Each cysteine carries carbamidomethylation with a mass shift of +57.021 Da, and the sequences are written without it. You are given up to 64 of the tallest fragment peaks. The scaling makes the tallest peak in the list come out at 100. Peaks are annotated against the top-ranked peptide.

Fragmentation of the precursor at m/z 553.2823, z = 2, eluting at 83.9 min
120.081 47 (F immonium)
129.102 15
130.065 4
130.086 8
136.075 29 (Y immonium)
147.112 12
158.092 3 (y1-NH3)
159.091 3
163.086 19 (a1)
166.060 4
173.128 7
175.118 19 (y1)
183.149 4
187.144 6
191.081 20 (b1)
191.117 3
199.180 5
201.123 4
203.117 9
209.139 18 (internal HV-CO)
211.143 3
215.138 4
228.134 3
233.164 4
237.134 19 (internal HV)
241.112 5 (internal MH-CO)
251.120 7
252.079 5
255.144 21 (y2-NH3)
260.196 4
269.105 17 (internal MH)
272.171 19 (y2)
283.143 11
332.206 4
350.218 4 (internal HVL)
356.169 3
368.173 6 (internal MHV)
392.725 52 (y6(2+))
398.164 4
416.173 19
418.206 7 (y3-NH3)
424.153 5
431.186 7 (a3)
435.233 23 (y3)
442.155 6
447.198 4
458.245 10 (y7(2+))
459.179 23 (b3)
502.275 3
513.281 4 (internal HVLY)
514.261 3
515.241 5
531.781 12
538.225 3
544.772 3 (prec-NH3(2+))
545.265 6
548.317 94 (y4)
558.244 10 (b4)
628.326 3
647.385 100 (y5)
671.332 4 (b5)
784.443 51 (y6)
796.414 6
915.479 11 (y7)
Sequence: [Carbamyl]-FMHVLYPR (very high)
Modified residues: carbamylation on the N-terminus | Elemental formula: C52H76N14O11S | Calculated monoisotopic mass: 1104.5539 Da | Matched intensity: 75% | Bond coverage: 7 of 7 | Taxon: Homo sapiens

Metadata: Sampled organism(s): Homo sapiens. Sample conditions: run type: fraction series; strain: HEK293; material: cells; dose: 1 mg peptide; fraction: 06. The digesting enzyme was trypsin. Fragmentation = HCD.